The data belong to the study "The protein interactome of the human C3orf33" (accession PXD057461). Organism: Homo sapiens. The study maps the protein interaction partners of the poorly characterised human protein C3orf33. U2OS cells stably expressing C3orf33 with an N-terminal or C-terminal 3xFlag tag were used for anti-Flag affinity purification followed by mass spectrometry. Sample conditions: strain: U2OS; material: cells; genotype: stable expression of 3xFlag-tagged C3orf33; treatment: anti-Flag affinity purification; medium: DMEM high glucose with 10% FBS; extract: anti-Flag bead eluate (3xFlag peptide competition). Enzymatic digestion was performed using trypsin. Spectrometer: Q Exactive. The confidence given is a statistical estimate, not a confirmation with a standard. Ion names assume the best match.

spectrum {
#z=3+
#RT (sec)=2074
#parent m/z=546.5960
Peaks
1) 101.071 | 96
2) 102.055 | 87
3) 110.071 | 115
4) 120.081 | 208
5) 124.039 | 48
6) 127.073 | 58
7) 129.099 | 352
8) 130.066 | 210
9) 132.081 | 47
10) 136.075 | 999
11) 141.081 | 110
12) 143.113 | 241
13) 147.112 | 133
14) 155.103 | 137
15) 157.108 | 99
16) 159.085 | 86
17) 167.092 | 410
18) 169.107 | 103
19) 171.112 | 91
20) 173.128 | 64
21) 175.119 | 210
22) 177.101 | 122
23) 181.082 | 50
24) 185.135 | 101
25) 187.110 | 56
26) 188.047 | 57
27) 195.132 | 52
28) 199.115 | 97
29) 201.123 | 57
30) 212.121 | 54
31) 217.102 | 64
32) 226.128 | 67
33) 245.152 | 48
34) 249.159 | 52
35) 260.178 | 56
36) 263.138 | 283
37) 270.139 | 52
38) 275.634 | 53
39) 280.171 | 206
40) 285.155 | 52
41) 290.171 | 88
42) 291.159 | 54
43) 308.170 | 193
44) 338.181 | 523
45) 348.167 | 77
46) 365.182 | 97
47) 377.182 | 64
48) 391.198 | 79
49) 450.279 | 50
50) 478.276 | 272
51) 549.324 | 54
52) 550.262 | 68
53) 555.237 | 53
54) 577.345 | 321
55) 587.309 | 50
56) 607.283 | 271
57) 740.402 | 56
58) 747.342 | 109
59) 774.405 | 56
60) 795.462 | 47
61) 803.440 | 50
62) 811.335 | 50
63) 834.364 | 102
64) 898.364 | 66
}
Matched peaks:
  175.119 y1 +R
  338.181 y2 +Y
  550.262 y4 +PD
  275.634 y4(2+)
  607.283 y5 +G
  811.335 y7 +GM(+15.99)
  898.364 y8 +S
  308.170 b2 +H(+57.02)I
  478.276 b4 +GL
  577.345 b5 +V
  740.402 b6 +Y
  157.108 y1-H2O
  747.342 y7-CH4SO
  280.171 b5-H2O(2+)
  167.092 a1
  450.279 a4
  171.112 internal IG
  263.138 internal VY
  110.071 imm(H)
  136.075 imm(Y)
Putative IDs:
1. H(+57.02)IGLVYSGM(+15.99)GPDYR | 0.45
2. (+57.02)-HIGLVYSGM(+15.99)GPDYR | 0.25
Positional isomers that this scan does not fully resolve.